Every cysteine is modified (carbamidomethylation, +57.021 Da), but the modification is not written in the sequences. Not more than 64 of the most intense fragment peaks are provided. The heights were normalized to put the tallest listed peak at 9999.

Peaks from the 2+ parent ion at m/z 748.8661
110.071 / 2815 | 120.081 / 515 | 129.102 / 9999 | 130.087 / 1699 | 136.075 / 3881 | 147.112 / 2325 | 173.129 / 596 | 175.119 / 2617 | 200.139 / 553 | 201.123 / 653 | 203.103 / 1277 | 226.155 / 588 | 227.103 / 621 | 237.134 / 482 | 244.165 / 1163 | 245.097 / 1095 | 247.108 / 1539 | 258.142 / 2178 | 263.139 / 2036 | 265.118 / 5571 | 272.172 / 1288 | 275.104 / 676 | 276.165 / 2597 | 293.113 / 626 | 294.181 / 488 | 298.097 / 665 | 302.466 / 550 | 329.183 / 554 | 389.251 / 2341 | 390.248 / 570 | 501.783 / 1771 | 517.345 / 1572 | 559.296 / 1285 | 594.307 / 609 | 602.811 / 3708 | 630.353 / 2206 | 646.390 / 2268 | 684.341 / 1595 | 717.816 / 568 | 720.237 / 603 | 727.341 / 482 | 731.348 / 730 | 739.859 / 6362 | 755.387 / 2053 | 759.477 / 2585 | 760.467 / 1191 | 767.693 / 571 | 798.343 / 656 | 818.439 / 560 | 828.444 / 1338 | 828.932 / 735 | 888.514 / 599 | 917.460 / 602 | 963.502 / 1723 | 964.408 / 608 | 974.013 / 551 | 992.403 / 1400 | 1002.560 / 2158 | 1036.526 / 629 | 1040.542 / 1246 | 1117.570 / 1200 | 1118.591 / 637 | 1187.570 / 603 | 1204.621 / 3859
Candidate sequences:
1. EYSDNELEKITR	near certain, 99%
Calculated mass: 1495.7155 Da; Error: +1.5 ppm; Bonds covered: 11 of 11; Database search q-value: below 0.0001; Organism: Nasonia vitripennis; Order not shown by the fragments: none
Peaks accounted for:
mz,ion
136.08,Y immonium
175.12,y1
265.12,a2
275.10,b2-H2O
276.17,y2
293.11,b2
389.25,y3
501.78,y8^2+
517.35,y4
559.30,y9^2+
602.81,y10^2+
646.39,y5
684.34,y11^2+
739.86,precursor-H2O^2+
759.48,y6
888.51,y7
1002.56,y8
1204.62,y10

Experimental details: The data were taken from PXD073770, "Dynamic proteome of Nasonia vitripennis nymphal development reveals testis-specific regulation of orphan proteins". Sample from Nasonia vitripennis. Proteins were digested with trypsin. Acquisition was done on Q Exactive HF.